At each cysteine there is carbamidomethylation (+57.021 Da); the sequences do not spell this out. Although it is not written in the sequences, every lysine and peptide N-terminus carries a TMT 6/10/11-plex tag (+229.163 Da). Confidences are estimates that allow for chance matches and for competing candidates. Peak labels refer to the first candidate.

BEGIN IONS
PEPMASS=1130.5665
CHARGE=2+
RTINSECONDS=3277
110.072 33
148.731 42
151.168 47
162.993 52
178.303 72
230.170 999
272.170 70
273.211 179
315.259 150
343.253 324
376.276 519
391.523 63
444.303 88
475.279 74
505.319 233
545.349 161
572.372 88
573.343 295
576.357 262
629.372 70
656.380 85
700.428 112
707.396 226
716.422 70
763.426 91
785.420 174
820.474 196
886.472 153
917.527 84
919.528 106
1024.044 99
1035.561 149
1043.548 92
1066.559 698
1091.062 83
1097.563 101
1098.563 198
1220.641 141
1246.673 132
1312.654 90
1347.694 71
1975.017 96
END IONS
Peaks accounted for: cleaved tag 230.170, a1 315.259, b1 343.253, y1 376.276, b2 444.303, y2 505.319, a3 545.349, b3 573.343, y3 576.357, b4-CH4SO 656.380, y4 707.396, b5-CH4SO 785.420, y5 820.474, b6-CH4SO 886.472, y7 1035.561, p-CH4SO^2+ 1098.563, y9-CH4SO 1246.673
Likeliest peptide: LTEM[+15.9949]ETM[+15.9949]QSQLMAEK
ID confidence: secure, 99%
Could also be: none in contention
Theoretical neutral mass: 2259.1202 Da | Mass error: -0.8 ppm | Explained intensity: 61% | Bond coverage: 9 of 14 | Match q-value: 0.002 | Species: Mus musculus | Stretches of unproven order: M4-Q8, S9-Q10

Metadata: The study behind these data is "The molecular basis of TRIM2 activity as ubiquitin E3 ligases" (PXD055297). Species in the dataset: Homo sapiens and Mus musculus. Sample conditions: method: TMT isobaric labelling, high pH reversed-phase fractionation, nanoLC-MS/MS DDA; fraction: fraction 10. Digestion protease: trypsin. Which fragmentation method? HCD.